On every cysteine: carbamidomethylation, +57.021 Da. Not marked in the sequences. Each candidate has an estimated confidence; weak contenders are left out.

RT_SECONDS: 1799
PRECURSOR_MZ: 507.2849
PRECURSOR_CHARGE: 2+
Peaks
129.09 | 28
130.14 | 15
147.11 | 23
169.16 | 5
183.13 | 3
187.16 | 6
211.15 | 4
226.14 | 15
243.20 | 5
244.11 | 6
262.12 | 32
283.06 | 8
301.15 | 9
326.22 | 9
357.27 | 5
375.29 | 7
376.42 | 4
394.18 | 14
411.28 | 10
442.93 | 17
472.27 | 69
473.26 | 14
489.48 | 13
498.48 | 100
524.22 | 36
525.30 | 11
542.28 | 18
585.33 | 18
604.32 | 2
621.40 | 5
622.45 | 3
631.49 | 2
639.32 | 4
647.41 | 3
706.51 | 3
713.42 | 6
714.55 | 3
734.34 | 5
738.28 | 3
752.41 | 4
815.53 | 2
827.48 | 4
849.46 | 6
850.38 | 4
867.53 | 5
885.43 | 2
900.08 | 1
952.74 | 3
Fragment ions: 147.11: y1, 244.11: y2, 472.27: y4, 585.33: y5, 713.42: y6, 357.27: y6++, 301.15: b3, 542.28: b5, 867.53: b8, 129.09: y1-H2O, 226.14: y2-H2O, 283.06: b3-H2O, 411.28: b4-H2O, 524.22: b5-H2O, 752.41: b7-H2O, 849.46: b8-H2O, 498.48: prec-H2O++, 473.26: y4 13C, 714.55: y6 13C
Potential peptides:
1) DNAKIIDPK, probability 80%
Observed mass: 1012.555 Da

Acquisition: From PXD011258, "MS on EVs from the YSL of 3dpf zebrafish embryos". The analysed material came from Danio rerio. Experimental condition: material: extracellular vesicles. Proteolysis was carried out with trypsin. Mass spectrometer: LTQ Orbitrap. Fragmentation method: HCD. Fragment tolerance: 0.5 m/z.